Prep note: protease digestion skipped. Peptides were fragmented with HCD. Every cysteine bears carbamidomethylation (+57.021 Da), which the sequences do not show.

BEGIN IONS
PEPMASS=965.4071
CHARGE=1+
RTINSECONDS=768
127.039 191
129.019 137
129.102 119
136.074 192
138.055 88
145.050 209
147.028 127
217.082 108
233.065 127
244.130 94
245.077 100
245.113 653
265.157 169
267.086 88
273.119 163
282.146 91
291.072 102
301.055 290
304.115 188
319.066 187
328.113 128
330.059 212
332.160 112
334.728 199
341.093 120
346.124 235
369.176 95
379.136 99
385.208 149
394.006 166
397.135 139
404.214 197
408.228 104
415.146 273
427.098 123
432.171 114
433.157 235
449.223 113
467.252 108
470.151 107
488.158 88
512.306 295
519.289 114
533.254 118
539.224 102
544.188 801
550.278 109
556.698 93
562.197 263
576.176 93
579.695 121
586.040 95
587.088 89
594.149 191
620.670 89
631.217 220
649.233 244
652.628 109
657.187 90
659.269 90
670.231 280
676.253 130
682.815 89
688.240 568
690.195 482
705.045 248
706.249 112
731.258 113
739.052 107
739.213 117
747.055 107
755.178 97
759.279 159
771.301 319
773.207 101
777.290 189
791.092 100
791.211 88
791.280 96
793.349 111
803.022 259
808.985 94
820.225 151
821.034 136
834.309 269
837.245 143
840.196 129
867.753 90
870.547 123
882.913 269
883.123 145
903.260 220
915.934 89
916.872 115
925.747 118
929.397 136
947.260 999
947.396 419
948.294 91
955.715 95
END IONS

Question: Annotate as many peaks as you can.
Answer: 217.082 a(2) | 245.077 b(2) | 273.119 SGAG internal | 304.115 DTS internal | 346.124 b(3) | 404.214 y(5) | 433.157 b(4) | 533.254 y(6) | 544.188 b(5)-18 | 562.197 b(5) | 631.217 b(6)-18 | 649.233 b(6) | 688.240 b(7)-18 | 706.249 b(7) | 759.279 b(8)-18 | 777.290 b(8) | 834.309 b(9) | 947.396 prec-18

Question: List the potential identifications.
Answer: (+42.01)-SDTSESGAGL
Probability correct: 99%